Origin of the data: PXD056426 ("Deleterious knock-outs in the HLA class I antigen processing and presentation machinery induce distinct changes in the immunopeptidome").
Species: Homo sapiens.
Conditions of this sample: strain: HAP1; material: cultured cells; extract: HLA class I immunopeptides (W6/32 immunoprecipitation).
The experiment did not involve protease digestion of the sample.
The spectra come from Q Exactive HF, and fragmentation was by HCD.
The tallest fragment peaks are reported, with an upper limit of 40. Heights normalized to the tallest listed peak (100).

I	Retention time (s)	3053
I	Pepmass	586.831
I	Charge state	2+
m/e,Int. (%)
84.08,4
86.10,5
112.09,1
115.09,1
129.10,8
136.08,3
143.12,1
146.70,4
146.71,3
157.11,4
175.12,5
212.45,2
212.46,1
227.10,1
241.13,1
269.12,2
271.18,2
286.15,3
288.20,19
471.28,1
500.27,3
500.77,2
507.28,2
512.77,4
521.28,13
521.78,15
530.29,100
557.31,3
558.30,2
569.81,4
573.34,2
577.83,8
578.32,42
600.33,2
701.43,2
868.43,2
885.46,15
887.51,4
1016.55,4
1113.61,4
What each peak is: 288.20 -> y2 +RL; 573.34 -> y5 +GID; 701.43 -> y6 +K; 887.51 -> y7 +W; 1016.55 -> y8 +E; 286.15 -> b2 +RE; 600.33 -> b4 +WK; 885.46 -> b7 +GID; 521.28 -> b8(2+) +R; 271.18 -> y2-NH3; 269.12 -> b2-NH3; 868.43 -> b7-NH3; 512.77 -> b8-NH3(2+); 577.83 -> precursor-H2O(2+); 578.32 -> precursor-NH3(2+); 84.08 -> imm. K-NH3; 86.10 -> imm. L/I; 112.09 -> imm. R-NH3
Best candidate: REWKGIDRL, probability 0.99
Chemical formula: C52H85N17O14
Intensity explained: 44%
Bond coverage: 6 of 8
Precursor neutral mass: 1171.647 Da